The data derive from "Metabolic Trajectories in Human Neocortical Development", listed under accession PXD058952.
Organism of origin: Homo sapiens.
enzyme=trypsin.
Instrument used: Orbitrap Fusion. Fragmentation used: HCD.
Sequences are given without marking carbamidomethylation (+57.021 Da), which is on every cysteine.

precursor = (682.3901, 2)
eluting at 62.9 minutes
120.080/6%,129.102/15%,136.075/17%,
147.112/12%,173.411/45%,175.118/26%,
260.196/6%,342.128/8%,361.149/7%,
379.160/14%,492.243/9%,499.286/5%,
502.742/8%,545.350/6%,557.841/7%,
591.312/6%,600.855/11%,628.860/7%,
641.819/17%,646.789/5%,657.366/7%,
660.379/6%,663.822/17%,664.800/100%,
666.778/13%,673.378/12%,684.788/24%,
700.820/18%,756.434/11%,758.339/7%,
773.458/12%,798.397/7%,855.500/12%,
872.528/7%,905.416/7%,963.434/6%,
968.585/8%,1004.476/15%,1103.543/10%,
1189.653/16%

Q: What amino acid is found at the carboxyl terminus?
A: Arginine (R)

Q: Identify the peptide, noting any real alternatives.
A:
#1 YSQLVVETIRR - 99%

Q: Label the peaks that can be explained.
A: 175.12 = y(1), 545.35 = y(4), 773.46 = y(6), 872.53 = y(7), 600.86 = y(10)²⁺, 379.16 = b(3), 492.24 = b(4), 591.31 = b(5), 1189.65 = b(10), 657.37 = y(5)-NH3, 756.43 = y(6)-NH3, 855.50 = y(7)-NH3, 968.59 = y(8)-NH3, 361.15 = b(3)-H2O, 673.38 = p-H2O²⁺, 136.08 = imm. Y